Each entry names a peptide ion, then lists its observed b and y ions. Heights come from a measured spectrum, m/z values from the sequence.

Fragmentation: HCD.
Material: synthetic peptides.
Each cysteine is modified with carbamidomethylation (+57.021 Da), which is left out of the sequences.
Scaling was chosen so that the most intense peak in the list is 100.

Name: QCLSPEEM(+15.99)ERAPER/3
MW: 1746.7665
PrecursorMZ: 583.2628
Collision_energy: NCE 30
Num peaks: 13
175.119 9 y1+
289.096 9 b2+
314.680 1 y5++
401.214 1 y3+
402.181 2 b3+
452.719 4 y7++
472.251 2 y4+
517.240 8 y8++
581.761 8 y9++
630.288 100 y10++
673.804 73 y11++
730.346 47 y12++
810.361 7 y13++

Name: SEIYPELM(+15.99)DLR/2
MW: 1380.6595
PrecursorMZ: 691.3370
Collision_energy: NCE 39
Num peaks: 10
175.119 18 y1+
217.082 100 b2+
288.203 32 y2+
330.166 17 b3+
403.230 5 y3+
550.265 3 y4+
663.349 7 y5+
792.392 7 y6+
889.445 27 y7+
1052.508 4 y8+

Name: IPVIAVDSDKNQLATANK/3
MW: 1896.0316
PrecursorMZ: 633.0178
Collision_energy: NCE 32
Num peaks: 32
147.113 10 y1+
211.144 34 b2+
261.156 23 y2+
310.213 49 b3+
332.193 15 y3+
423.297 8 b4+
430.235 1 y8++
433.241 24 y4+
494.283 4 y9++
494.334 4 b5+
504.278 28 y5+
551.796 2 y10++
593.402 2 b6+
595.312 60 y11++
617.362 16 y6+
640.846 3 b12++
652.826 26 y12++
702.360 33 y13++
708.429 2 b7+
737.878 76 y14++
745.420 8 y7+
794.420 100 y15++
843.955 37 y16++
859.463 16 y8+
892.481 23 y17++
910.488 3 b9+
987.558 5 y9+
1102.585 3 y10+
1189.617 7 y11+
1304.644 11 y12+
1403.713 4 y13+
1474.750 3 y14+

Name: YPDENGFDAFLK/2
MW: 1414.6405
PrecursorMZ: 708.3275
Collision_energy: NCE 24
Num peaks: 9
147.113 15 y1+
260.197 8 y2+
261.123 8 b2+
478.302 15 y4+
505.193 8 b4+
626.796 100 y11++
797.419 8 y7+
911.462 8 y8+
1155.532 15 y10+